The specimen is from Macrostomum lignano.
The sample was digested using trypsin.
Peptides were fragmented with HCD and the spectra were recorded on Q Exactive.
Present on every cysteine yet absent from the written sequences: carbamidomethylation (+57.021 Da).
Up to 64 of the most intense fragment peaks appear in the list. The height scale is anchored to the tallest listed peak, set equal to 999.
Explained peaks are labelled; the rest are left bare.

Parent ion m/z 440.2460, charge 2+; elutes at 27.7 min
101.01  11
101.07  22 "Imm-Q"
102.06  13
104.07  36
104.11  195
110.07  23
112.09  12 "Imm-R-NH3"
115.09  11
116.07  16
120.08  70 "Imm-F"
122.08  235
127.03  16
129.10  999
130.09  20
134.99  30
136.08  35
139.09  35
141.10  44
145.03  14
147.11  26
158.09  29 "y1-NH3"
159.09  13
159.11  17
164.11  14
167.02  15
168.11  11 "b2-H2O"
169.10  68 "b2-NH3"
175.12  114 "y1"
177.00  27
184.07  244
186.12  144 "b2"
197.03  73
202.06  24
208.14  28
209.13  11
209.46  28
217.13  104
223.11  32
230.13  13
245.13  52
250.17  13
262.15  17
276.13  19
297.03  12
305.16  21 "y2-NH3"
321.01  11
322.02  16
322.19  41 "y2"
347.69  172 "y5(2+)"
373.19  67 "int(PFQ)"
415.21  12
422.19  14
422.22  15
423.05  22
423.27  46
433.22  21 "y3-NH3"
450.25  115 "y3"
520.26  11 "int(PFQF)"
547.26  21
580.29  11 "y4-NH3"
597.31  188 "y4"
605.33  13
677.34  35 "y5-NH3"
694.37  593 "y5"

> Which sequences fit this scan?
GKPFQFR (confidence 0.99)

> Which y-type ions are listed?
y1, y2, y3, y4 and y5.

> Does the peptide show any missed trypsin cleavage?
It has none.

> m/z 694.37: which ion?
That's y5 at m/z 694.37, in other words the last 5 residues (PFQFR), charge 1+.

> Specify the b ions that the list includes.
b2.